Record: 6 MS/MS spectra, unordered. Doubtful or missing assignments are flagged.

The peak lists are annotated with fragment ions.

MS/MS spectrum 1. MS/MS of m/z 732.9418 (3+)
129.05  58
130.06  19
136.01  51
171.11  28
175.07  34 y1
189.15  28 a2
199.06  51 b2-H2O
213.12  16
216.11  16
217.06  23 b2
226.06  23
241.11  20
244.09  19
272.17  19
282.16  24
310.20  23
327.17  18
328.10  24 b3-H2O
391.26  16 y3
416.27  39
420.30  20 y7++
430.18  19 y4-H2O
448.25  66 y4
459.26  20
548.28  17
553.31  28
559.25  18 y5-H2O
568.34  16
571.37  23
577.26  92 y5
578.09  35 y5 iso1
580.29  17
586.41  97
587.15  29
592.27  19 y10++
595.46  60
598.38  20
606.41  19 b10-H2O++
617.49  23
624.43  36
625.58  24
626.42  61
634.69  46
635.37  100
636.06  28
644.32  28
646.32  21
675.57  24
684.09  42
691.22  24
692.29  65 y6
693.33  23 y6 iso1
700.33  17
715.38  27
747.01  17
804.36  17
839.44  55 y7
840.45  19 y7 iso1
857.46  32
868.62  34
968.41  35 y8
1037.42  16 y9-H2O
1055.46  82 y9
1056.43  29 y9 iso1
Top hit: ESEENET(ph)DKSEFDEGSER
Match confidence: 80%
Other candidates: ES(ph)EENETDKSEFDEGSER (confidence 15%)
These differ only in where the modification sits.

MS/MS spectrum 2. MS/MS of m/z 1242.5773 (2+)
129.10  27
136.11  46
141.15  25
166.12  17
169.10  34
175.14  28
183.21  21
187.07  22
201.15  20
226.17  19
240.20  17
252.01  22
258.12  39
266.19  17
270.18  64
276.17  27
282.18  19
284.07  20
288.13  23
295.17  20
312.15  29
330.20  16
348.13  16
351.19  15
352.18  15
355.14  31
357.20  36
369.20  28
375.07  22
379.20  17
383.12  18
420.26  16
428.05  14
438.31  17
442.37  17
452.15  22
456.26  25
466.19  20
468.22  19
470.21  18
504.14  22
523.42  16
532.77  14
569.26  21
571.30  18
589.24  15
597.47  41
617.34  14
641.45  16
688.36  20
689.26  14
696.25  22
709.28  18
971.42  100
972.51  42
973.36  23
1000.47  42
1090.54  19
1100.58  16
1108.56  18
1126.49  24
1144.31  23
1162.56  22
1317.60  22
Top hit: no peptide assigned

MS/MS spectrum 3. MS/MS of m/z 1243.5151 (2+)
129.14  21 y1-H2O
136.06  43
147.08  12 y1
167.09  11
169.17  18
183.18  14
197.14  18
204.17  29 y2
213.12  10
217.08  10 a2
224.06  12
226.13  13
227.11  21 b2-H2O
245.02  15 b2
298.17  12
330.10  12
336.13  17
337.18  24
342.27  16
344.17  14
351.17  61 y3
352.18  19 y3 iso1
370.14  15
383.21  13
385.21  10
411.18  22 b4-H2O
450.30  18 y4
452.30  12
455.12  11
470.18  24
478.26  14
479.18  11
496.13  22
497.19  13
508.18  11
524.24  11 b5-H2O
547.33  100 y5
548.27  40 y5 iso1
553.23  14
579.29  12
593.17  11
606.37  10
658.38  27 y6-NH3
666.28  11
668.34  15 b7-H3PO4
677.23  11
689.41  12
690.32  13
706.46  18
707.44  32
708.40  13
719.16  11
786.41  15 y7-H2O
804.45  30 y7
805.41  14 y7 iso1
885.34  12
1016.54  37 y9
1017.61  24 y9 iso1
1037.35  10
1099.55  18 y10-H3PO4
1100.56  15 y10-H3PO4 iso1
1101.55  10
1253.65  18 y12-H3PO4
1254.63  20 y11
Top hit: EDSPLGS(ph)PGSQPGT(ph)PDEQPVFGK
Match confidence: 50%
Other candidates: EDS(ph)PLGSPGSQPGT(ph)PDEQPVFGK (confidence 30%); EDSPLGSPGS(ph)QPGT(ph)PDEQPVFGK (confidence 15%)
These differ only in where the modification sits.

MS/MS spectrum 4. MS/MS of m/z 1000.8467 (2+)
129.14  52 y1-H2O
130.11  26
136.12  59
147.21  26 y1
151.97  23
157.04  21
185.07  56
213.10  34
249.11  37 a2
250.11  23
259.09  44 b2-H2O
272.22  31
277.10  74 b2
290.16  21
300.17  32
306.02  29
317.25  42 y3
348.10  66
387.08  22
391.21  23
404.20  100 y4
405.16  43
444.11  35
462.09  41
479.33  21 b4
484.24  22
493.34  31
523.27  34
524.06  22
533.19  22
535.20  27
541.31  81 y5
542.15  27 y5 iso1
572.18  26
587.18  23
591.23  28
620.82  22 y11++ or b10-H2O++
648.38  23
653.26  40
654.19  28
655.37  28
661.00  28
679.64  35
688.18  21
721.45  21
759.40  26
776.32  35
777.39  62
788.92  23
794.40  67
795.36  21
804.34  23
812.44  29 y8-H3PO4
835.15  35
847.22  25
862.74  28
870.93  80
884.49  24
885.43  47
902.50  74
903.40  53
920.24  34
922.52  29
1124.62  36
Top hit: M(ox)ESDS(ph)DSDKS(ph)SDHSGLK
Match confidence: 20%
Other candidates: M(ox)ESDS(ph)DSDKSS(ph)DHSGLK (confidence 15%); M(ox)ESDSDS(ph)DKSS(ph)DHSGLK (confidence 10%); M(ox)ESDSDS(ph)DKS(ph)SDHSGLK (confidence 10%)
These differ only in where the modification sits.

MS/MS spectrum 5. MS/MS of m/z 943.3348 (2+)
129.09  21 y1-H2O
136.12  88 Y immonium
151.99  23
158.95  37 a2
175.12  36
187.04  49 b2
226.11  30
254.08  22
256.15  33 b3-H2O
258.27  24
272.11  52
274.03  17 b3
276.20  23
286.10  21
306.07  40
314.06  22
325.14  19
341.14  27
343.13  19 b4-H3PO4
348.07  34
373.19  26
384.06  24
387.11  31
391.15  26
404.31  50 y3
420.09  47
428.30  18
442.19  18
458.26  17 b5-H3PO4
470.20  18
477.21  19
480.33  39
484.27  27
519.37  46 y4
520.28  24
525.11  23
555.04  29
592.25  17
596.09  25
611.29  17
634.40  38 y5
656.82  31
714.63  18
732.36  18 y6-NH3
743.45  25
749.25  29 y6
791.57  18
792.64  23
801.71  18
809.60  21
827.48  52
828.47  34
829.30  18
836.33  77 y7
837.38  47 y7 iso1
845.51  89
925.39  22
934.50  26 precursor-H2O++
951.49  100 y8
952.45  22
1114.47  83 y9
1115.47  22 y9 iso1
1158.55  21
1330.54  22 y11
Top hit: DASS(ph)DSEYDSDDDRTK
Match confidence: 60%
Other candidates: DASSDS(ph)EYDSDDDRTK (confidence 30%); DAS(ph)SDSEYDSDDDRTK (confidence 10%)
These differ only in where the modification sits.

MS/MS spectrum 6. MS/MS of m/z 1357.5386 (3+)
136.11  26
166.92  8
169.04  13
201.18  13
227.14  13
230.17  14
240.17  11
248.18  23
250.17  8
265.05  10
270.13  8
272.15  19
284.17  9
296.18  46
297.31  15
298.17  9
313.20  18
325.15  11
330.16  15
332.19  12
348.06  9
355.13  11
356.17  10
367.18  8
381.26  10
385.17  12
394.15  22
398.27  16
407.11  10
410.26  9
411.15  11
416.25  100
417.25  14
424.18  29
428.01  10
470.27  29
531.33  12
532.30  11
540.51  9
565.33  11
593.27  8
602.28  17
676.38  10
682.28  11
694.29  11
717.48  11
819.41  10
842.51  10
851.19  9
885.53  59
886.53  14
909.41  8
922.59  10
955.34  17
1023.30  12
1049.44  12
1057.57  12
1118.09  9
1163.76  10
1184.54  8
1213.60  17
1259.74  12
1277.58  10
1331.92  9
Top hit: not identified

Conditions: Sample species: Mus musculus. The experiment used Orbitrap Fusion Lumos as its mass spectrometer. Fragments were measured at unit resolution, so match them within 0.5 m/z.